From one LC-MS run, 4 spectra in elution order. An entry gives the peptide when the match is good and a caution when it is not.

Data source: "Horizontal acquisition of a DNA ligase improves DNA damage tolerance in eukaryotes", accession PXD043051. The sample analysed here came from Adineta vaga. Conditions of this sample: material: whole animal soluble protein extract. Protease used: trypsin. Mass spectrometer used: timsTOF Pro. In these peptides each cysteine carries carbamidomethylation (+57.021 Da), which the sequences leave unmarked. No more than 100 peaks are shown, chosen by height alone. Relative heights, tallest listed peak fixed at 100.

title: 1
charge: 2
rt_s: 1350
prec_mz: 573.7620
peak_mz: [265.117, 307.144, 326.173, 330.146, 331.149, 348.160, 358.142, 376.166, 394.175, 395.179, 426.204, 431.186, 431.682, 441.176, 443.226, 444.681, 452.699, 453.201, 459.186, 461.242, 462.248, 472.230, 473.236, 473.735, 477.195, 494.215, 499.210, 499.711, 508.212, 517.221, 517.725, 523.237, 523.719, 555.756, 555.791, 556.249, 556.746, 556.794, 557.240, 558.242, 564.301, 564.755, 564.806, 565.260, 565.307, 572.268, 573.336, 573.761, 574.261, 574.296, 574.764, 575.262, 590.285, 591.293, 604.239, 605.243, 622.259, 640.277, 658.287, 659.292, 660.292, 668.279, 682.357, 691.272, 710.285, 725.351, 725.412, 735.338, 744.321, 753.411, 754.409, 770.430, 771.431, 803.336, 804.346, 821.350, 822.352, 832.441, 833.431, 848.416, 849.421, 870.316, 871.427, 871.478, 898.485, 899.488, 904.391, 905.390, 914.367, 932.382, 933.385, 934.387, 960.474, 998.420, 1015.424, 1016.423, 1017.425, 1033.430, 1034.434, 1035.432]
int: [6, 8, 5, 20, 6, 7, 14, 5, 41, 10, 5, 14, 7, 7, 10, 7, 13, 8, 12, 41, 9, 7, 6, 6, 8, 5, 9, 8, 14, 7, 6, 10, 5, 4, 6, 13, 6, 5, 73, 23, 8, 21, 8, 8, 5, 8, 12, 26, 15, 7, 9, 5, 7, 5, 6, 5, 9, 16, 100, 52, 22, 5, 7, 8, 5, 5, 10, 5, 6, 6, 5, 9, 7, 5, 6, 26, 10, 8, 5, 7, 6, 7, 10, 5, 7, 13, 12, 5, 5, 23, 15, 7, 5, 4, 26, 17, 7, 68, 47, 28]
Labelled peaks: 307.144 -> y2 +CK | 394.175 -> y3 +S | 557.240 -> y4 +Y | 658.287 -> y5 +T | 821.350 -> y6 +Y | 904.391 -> y7 +T(-h2o) | 452.699 -> y7^2 | 1033.430 -> y8 +E | 517.221 -> y8^2 | 326.173 -> b3 +LET(-h2o) | 590.285 -> b5 +YT | 376.166 -> y3-18 | 640.277 -> y5-18 | 803.336 -> y6-18 | 1015.424 -> y8-18 | 508.212 -> y8-18^2 | 735.338 -> b6-18 | 564.755 -> precursor-18^2 | 573.761 -> precursor^2 | 265.117 -> internal YT | 395.179 -> y3 iso1 | 453.201 -> y7^2 iso1 | 517.725 -> y8^2 iso1 | 558.242 -> y4 iso1 | 565.260 -> precursor-18^2 iso1 | 574.261 -> precursor^2 iso1 | 574.764 -> precursor^2 iso2 | 575.262 -> precursor^2 iso3 | 591.293 -> b5 iso1 | 659.292 -> y5 iso1 | 660.292 -> y5 iso2 | 822.352 -> y6 iso1 | 905.390 -> y7 iso1 | 1016.423 -> y8-18 iso1 | 1017.425 -> y8-18 iso2 | 1034.434 -> y8 iso1 | 1035.432 -> y8 iso2
Best hit: LET(-h2o)YTYSCK
Match probability: 0.85
Monoisotopic mass: 1145.5063 Da

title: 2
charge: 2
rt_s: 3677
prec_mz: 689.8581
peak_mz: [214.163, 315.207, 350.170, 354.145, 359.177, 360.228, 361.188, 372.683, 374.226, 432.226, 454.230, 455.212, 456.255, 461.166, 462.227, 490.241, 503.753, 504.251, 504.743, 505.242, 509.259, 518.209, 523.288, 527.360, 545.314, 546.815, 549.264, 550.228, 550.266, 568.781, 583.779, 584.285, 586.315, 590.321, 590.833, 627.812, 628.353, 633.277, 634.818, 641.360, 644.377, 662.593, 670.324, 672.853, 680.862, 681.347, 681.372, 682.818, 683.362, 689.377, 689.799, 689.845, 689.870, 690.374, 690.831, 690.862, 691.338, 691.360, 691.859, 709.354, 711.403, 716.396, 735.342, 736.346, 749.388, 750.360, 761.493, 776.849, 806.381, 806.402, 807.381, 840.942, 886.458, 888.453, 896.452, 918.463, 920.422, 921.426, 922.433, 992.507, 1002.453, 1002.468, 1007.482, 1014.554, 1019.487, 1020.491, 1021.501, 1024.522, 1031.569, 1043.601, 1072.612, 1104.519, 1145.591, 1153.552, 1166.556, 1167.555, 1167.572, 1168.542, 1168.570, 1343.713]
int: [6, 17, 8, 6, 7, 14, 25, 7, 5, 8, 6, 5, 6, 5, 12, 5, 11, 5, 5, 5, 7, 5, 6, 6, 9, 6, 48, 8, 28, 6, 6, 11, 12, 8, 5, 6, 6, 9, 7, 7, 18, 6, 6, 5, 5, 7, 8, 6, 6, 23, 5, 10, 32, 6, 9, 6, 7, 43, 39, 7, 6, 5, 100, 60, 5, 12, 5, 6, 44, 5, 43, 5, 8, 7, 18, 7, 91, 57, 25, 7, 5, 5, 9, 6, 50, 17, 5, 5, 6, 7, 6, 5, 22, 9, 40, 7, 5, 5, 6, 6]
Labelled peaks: 361.188 -> y3 +EGR | 462.227 -> y4 +T | 549.264 -> y5 +S | 735.342 -> y6 +W | 806.381 -> y7 +A | 920.422 -> y8 +N | 1019.487 -> y9 +V | 1166.556 -> y10 +F | 583.779 -> y10^2 | 360.228 -> b3 +LVF | 644.377 -> b6 +VNA | 1002.468 -> y9-17 | 680.862 -> precursor-18^2 | 681.347 -> precursor-17^2 | 432.226 -> internal FVNA | 550.266 -> y5 iso1 | 736.346 -> y6 iso1 | 807.381 -> y7 iso1 | 921.426 -> y8 iso1 | 922.433 -> y8 iso2 | 1020.491 -> y9 iso1 | 1021.501 -> y9 iso2 | 1167.555 -> y10 iso1
Best hit: LVFVNAWSTEGR
Match probability: 0.99
Monoisotopic mass: 1377.7041 Da

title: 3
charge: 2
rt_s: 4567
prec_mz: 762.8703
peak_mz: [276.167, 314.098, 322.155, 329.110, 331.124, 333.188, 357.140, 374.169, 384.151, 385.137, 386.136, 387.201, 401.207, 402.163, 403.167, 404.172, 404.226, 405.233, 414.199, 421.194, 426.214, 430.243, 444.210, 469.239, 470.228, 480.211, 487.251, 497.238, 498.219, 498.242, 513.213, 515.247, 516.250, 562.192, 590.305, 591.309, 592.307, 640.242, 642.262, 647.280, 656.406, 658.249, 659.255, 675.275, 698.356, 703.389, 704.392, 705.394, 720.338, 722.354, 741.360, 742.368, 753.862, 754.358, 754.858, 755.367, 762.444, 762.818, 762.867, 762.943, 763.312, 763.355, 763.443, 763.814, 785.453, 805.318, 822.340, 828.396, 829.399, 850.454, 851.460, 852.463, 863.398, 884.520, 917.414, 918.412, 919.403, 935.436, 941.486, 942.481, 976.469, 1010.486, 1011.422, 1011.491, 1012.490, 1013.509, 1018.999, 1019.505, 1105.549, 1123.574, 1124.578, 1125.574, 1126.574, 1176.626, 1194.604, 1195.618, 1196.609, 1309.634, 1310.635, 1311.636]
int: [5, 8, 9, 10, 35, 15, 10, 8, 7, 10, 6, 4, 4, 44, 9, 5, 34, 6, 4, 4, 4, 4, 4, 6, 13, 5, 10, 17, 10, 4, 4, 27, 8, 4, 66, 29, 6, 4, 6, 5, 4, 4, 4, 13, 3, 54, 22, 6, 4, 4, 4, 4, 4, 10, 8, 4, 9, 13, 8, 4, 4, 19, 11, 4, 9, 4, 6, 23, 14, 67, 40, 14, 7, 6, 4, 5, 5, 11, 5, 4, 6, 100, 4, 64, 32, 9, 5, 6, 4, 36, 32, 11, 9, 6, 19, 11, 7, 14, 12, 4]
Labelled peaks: nothing assigned
Best hit: not identified

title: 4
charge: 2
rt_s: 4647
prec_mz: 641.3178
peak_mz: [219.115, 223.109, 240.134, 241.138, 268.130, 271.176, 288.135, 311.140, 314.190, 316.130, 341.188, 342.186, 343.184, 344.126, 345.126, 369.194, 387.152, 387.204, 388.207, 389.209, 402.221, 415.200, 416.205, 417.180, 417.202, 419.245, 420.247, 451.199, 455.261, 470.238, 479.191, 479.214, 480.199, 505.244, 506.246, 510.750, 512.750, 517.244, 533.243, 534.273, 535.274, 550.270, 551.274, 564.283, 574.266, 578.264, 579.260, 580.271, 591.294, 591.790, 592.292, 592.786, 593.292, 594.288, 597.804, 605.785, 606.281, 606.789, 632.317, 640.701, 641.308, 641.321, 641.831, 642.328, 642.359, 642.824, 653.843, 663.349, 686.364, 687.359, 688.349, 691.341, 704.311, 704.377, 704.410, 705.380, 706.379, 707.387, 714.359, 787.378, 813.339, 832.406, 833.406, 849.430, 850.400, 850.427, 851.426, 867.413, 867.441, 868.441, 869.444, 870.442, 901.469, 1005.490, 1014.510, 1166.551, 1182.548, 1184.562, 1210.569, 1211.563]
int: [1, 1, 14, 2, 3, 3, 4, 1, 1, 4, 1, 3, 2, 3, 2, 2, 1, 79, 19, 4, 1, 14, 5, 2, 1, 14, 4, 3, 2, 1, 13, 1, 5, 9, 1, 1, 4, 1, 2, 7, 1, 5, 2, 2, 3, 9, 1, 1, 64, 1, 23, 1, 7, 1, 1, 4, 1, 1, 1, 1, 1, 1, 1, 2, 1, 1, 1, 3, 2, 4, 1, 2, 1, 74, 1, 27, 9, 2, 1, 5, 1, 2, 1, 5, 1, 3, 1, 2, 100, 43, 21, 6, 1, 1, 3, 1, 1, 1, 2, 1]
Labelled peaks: 419.245 -> y3 +MLR | 534.273 -> y4 +D | 591.294 -> y5 +G | 704.377 -> y6 +I | 867.441 -> y7 +Y | 1014.510 -> y8 +F | 268.130 -> b3 +VD(-h2o)A | 415.200 -> b4 +F | 578.264 -> b5 +Y | 691.341 -> b6 +I | 271.176 -> y2-17 | 402.221 -> y3-17 | 517.244 -> y4-17 | 574.266 -> y5-17 | 686.364 -> y6-18 | 849.430 -> y7-18 | 240.134 -> a3 | 387.204 -> a4 | 550.270 -> a5 | 663.349 -> a6 | 632.317 -> precursor-18^2 | 641.321 -> precursor^2 | 219.115 -> internal AF | 311.140 -> internal FY | 316.130 -> internal D(-h2o)AF | 417.180 -> internal IGDM | 479.191 -> internal D(-h2o)AFY | 241.138 -> a3 iso1 | 388.207 -> a4 iso1 | 389.209 -> a4 iso2 | 416.205 -> b4 iso1 | 420.247 -> y3 iso1 | 480.199 -> internal D(-h2o)AFY iso1 | 535.274 -> y4 iso1 | 551.274 -> a5 iso1 | 592.292 -> y5 iso1 | 593.292 -> y5 iso2 | 705.380 -> y6 iso1 | 706.379 -> y6 iso2 | 707.387 -> y6 iso3 | 850.427 -> y7-18 iso1 | 851.426 -> y7-18 iso2 | 868.441 -> y7 iso1 | 869.444 -> y7 iso2 | 870.442 -> y7 iso3
Best hit: VD(-h2o)AFYIGDMLR
Match probability: 0.85
Monoisotopic mass: 1280.6223 Da